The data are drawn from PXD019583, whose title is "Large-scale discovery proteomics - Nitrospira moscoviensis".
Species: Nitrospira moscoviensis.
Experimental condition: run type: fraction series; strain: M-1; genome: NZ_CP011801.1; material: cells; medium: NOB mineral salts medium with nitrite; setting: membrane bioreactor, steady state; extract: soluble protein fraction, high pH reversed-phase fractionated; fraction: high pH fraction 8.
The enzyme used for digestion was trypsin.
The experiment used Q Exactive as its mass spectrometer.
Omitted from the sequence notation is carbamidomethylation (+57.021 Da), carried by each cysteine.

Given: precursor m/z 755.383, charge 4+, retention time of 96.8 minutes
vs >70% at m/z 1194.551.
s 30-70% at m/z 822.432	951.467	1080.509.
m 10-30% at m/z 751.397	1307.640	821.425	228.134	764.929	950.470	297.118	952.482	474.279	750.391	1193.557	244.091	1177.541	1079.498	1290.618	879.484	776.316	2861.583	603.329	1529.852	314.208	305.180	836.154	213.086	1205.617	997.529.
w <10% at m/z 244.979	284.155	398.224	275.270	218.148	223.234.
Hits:
- EQGAQDFVTASQLDPILAHLEALHESAK, probability 90%
PTMs: none
Monoisotopic mass: 3017.5094 Da
Share of listed intensity explained: 21%
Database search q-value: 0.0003
Observed mass: 3017.503 Da
Order not shown by the fragments: E1-F7, V8-L13, P15-L17, A18-H19, L20-E25, A27-K28
Peak annotations: 218.15: y2; 305.18: y3; 997.53: y9; 1205.62: y11; 764.93: y14 2+; 822.43: y15 2+; 776.32: b7; 297.12: b3-H2O
Probable second peptide in the scan: SLLNEEAFEWLR (2+, m/z 753.88): 314.21: b3; 474.28: y3; 750.39: y5; 821.43: y6; 950.47: y7; 1193.56: y9